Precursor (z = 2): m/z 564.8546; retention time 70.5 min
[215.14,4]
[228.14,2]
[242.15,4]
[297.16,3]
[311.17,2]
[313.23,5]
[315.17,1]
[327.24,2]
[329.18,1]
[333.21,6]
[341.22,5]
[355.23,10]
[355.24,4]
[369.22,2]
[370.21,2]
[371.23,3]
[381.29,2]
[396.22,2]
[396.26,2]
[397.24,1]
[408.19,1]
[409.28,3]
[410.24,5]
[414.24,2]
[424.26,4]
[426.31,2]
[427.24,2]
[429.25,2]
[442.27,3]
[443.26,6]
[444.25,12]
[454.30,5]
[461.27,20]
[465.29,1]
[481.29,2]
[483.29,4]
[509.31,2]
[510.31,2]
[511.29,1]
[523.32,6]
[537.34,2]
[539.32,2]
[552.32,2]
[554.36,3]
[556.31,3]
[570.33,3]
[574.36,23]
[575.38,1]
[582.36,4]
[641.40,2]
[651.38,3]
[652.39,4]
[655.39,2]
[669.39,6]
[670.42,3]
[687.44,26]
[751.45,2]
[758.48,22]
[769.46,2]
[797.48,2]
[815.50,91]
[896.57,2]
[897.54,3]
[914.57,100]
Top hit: TIVGALIQSVK
Est. probability: 99%
Chemical formula: C51H93N13O15 | Calculated monoisotopic mass: 1127.6914 Da | Precursor neutral mass: 1127.695 Da | Residues whose order the peaks leave open: T1-I2, S9-K11
Assignments:
333.21  y3
461.27  y4
574.36  y5
687.44  y6
758.48  y7
815.50  y8
914.57  y9
371.23  b4
442.27  b5
443.26  y4-H2O
444.25  y4-NH3
897.54  y9-NH3
537.34  b6-H2O
228.14  internal-VGA
242.15  internal-IQ
311.17  internal-IQS-H2O
315.17  internal-QSV
329.18  internal-IQS
341.22  internal-IVGA
355.23  internal-LIQ

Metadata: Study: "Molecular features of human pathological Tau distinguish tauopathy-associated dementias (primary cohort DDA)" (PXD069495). Organism: Homo sapiens. Experimental condition: material: cerebral cortex; clinical group: chronic traumatic encephalopathy; extract: sarkosyl-insoluble fraction. Proteolysis was carried out with trypsin. Recorded on timsTOF Pro.